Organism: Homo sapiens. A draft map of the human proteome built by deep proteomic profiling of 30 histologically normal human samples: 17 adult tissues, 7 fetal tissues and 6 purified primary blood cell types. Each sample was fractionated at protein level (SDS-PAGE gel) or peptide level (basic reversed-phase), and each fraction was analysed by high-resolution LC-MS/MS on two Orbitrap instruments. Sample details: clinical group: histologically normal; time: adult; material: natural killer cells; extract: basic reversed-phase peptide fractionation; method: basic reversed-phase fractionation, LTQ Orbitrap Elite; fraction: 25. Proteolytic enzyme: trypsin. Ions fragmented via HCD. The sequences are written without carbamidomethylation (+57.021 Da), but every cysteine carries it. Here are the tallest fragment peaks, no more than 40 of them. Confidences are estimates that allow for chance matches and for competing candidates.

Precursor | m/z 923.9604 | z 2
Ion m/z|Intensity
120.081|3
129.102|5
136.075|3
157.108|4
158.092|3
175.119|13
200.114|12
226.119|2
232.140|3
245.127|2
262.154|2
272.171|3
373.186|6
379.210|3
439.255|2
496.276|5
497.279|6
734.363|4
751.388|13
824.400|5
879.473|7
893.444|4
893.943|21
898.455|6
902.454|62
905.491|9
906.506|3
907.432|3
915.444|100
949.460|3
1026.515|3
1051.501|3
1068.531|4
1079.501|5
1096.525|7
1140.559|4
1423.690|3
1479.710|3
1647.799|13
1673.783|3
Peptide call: [Carbamyl]-RPAGGPQNQFPFQFGR
How sure: high
Modified residues: carbamylation on the N-terminus
Monoisotopic mass: 1845.9023 Da
Mass error: +2.1 ppm
Share of listed intensity explained: 60%
Bond coverage: 9 of 15
Source protein: AT-rich interactive domain-containing protein 1A (ARID1A, O14497)
Residues: 1446-1461
Organism: Homo sapiens
Order not shown by the fragments: P2-A3, G4-Q7, P11-Q13
Fragment matches: Imm-F = 120.081, y1-18 = 157.108, y1-17 = 158.092, y1 = 175.119, b1 = 200.114, internal PQ = 226.119, y2 = 232.140, internal FP = 245.127, internal QFP = 373.186, y3 = 379.210, y6-17 = 734.363, y6 = 751.388, y15^2+ = 824.400, y7 = 898.455, precursor-17^2+ = 915.444, b9 = 949.460, y8 = 1026.515, a10 = 1068.531, b10-17 = 1079.501, b10 = 1096.525, y9 = 1140.559, y13 = 1479.710, y15 = 1647.799